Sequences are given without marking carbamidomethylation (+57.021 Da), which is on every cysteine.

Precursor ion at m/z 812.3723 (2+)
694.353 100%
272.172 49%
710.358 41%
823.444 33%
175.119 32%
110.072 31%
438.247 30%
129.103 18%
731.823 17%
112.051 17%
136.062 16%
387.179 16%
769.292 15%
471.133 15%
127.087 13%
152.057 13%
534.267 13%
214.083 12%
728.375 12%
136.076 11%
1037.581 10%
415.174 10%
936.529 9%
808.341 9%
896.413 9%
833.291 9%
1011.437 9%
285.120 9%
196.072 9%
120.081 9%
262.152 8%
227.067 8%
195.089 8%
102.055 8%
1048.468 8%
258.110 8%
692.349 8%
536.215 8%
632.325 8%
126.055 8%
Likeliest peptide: GSSAGETIIGTNPS(+79.97)PR
Reliability: probable
Alternatives: none in contention
Chemical formula: C63H107N20O28P; Calculated monoisotopic mass: 1622.7301 Da; Mass error: -0.1 ppm; Backbone bonds with an ion: 4 of 15; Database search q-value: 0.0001; Precursor neutral mass: 1622.730 Da; Order taken from the database: G1-I9, G10-N12, P13-S14
Fragment annotation:
694.353 100% = ?
272.172 49% = y2
710.358 41% = y7-H3PO4
823.444 33% = y8-H3PO4
175.119 32% = y1
110.072 31% = ?
438.247 30% = y4-H3PO4
129.103 18% = ?
731.823 17% = y14-NH3++
112.051 17% = ?
136.062 16% = ?
387.179 16% = ?
769.292 15% = ?
471.133 15% = ?
127.087 13% = ?
152.057 13% = ?
534.267 13% = ?
214.083 12% = b3-H2O
728.375 12% = ?
136.076 11% = ?
1037.581 10% = y10-H3PO4
415.174 10% = ?
936.529 9% = y9-H3PO4
808.341 9% = y7
896.413 9% = ?
833.291 9% = ?
1011.437 9% = ?
285.120 9% = b4-H2O
196.072 9% = ?
120.081 9% = ?
262.152 8% = ?
227.067 8% = ?
195.089 8% = ?
102.055 8% = immonium E
1048.468 8% = ?
258.110 8% = AGE internal
692.349 8% = ?
536.215 8% = y4
632.325 8% = ?
126.055 8% = ?

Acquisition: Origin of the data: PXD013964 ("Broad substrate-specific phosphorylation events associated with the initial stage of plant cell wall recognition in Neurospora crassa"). The sample analysed here came from Neurospora crassa. Protein digestion was performed with trypsin. Data acquired on Q Exactive.